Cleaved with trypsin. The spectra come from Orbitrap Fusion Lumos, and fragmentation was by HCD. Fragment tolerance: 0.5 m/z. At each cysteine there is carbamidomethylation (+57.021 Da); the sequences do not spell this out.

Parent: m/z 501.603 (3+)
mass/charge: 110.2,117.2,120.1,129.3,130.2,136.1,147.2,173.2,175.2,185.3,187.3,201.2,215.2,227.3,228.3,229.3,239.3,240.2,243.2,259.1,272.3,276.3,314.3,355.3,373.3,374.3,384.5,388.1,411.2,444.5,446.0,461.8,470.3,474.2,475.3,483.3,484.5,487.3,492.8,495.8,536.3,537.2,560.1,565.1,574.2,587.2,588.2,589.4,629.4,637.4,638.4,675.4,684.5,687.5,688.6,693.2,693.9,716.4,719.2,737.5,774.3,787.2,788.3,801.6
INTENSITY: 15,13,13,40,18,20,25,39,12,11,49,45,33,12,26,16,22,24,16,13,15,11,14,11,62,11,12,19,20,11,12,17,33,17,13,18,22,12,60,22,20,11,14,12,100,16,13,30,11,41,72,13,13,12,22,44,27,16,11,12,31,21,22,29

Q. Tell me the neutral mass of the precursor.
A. Subtract 1.00728 from the m/z and multiply the result by 3: 1501.787 Da.

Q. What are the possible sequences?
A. QVQMQSQLWKAR (prob. 0.99)

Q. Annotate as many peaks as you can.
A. y1 = 175.2, y4 = 560.1, y6 = 801.6, y9^2+ = 574.2, y10^2+ = 638.4, b4 = 487.3, b2 or y2-18 = 228.3, b10^2+ or y10-18^2+ = 629.4, parent-18^3+ = 495.8

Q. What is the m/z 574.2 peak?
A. That peak, m/z 574.2, is y9^2+: the last 9 residues (MQSQLWKAR), charge 2+.

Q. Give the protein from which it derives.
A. protein kinase C (Prkca, Q3TQ39), residues 4 to 15.

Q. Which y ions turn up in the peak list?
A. y1, y4, y6, y9 and y10.

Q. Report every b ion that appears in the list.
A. b4.